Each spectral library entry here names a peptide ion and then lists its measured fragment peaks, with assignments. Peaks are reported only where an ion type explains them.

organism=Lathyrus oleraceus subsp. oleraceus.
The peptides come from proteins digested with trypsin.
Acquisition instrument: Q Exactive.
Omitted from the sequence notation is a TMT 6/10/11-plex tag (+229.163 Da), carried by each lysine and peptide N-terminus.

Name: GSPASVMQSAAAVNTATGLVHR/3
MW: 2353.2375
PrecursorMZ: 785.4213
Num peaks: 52
110.071 9 imm. H
143.082 3 int(AA)
158.093 3 y1-NH3
159.076 3 int(AS)
175.119 20 y1
198.087 12 int(QS-H2O)
214.118 3 int(VN)
216.098 8 int(QS)
230.113 5 int(SAA)
230.170 8 cleaved tag
237.134 3 int(VH)
260.106 13 int(MQ)
269.124 4 int(QSA-H2O)
287.135 3 int(QSA)
287.191 3 b1
295.152 9 y2-NH3
312.178 7 y2
329.128 11 int(MQS-H2O)
346.229 4 a2
347.138 3 int(MQS)
374.223 15 b2
394.219 3 y3-NH3
411.246 5 y3
514.318 5 a4
542.313 20 b4
581.353 9 y5
601.351 11 a5
611.335 51 b5-H2O
629.345 72 b5
682.401 19 y6
700.419 27 a6
710.403 35 b6-H2O
728.414 100 b6
753.436 15 y7
831.462 3 a7
854.483 13 y8
859.454 47 b7
950.517 2 y9-H2O
951.503 9 y9-NH3
968.527 31 y9
987.511 8 b8
1050.574 3 y10-NH3
1056.533 25 b9-H2O
1067.598 19 y10
1074.548 17 b9
1121.600 3 y11-NH3
1138.631 18 y11
1145.583 3 b10
1209.671 16 y12
1216.616 3 b11
1280.705 7 y13
1367.745 7 y14
Confidence: almost certain, 99%

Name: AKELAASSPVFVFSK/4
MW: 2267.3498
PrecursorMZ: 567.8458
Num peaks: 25
120.081 100 imm. F
169.133 12 int(PV-CO)
197.128 4 int(PV)
230.170 68 cleaved tag
301.207 4 b1
376.275 30 y1
463.307 49 y2
487.306 20 int(KE)
600.392 31 int(KEL)
610.376 41 y3
709.445 8 y4
787.508 51 b3
872.597 9 a4
900.590 58 b4
943.633 13 a5
971.629 93 b5
1014.668 14 a6
1042.665 76 b6
1101.702 26 a7
1111.688 44 b7-H2O
1129.696 53 b7
1188.733 30 a8
1198.719 67 b8-H2O
1216.729 40 b8
1295.771 6 b9-H2O
Confidence: almost certain, 99%

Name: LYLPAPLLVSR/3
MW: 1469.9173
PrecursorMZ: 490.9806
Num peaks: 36
112.087 2 imm. R-NH3
136.076 6 imm. Y
141.102 6 int(PA-CO)
158.092 5 y1-NH3
169.097 5 int(PA)
175.119 18 y1
183.149 31 int(LP-CO)
185.165 5 int(LV-CO)
199.180 2 int(LL-CO)
211.144 25 int(LP)
213.160 3 int(LV)
227.175 4 int(LL)
230.170 33 cleaved tag
245.124 11 y2-NH3
262.151 5 y2
282.182 2 int(LPA)
315.259 17 a1
324.228 14 int(PLL)
342.723 2 y6++
343.254 53 b1
344.193 2 y3-NH3
361.219 15 y3
423.296 3 int(PLLV)
457.273 2 y4-NH3
474.303 38 y4
478.323 15 a2
506.318 100 b2
587.388 27 y5
591.406 16 a3
619.401 92 b3
667.420 2 y6-NH3
684.439 47 y6
716.456 3 b4
737.467 2 y7-H2O
755.476 4 y7
787.491 10 b5
Confidence: almost certain, 99%